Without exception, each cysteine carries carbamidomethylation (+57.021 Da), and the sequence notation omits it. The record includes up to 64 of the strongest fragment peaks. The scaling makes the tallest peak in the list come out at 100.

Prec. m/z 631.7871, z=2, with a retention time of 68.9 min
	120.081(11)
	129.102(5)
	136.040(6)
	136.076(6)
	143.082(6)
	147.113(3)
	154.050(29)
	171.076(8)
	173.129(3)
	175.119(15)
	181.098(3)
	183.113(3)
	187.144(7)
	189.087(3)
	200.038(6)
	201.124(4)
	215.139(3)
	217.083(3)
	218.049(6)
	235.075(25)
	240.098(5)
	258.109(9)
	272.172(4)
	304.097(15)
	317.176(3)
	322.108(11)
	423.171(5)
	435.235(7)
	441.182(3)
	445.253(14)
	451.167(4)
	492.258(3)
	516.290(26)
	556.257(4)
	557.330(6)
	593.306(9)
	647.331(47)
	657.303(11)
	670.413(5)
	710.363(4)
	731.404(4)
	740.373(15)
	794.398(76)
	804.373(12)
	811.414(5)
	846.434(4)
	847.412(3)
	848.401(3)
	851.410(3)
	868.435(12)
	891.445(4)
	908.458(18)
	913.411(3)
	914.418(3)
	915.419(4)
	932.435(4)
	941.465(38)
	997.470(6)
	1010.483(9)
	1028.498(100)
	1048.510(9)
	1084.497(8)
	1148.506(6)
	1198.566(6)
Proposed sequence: SM[+15.9949]SFFMAGNVR
How sure: secure, 99%
Chemical formula: C54H83N15O16S2; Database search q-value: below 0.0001
Explained peaks: 120.081 = immonium F | 171.076 = b2-CH4SO | 175.119 = y1 | 235.075 = b2 | 258.109 = b3-CH4SO | 304.097 = b3-H2O | 322.108 = b3 | 445.253 = y4 | 451.167 = b4-H2O | 516.290 = y5 | 647.331 = y6 | 794.398 = y7 | 941.465 = y8 | 1010.483 = y9-H2O | 1028.498 = y9
Likely co-fragmented peptide: ISEQFTSM[+15.9949]FR/2 at m/z 631.30, with 201.124 = b2 | 556.257 = y4 | 657.303 = y5 | 804.373 = y6 | 932.435 = y7 | 1148.506 = y9

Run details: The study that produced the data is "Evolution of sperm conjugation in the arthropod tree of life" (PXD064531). Conditions of this sample: organism: Cuerna striata; material: spermatostyles (pooled from several males); extract: SDS-PAGE gel slice, in-gel tryptic digest; fraction: gel slice 2. Peptides were produced with trypsin as the protease. Acquisition was done on Orbitrap Fusion Lumos.